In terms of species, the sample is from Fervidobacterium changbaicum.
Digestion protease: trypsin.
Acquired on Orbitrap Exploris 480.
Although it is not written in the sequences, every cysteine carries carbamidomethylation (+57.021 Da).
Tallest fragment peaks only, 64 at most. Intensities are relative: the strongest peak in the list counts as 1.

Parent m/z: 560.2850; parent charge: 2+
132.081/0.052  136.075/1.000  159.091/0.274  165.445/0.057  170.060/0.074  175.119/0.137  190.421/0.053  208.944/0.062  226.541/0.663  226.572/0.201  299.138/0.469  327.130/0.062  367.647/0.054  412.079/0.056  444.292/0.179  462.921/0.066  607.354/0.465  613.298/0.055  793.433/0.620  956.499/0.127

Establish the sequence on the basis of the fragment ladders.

The uncharged mass of the precursor at m/z 560.2850 (2+) is 1118.555 Da.

The y-ion series, read from the C-terminus, with a start of 19.018 (water plus a proton):
y1 175.119: +156.101 = R
y 444.292: +269.173 = tentatively L/I + R, order unknown
y 607.354: +163.062 = Y
y 793.433: +186.079 = W
y 956.499: +163.066 = Y
From the last y ion to the intact peptide (MH+): 163.06 = Y

Partial sequence: YYWY(269.173 Da)R.

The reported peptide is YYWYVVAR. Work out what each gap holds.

The gap of 269.173 is VVA, calculated 269.174.
The peptide's calculated mass is 1118.555 Da.

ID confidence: very high, 99%
Interpreted peaks: 136.08 [imm(Y)], 159.09 [imm(W)], 175.12 [y1], 299.14 [a2], 327.13 [b2], 444.29 [y4], 607.35 [y5], 793.43 [y6], 956.50 [y7]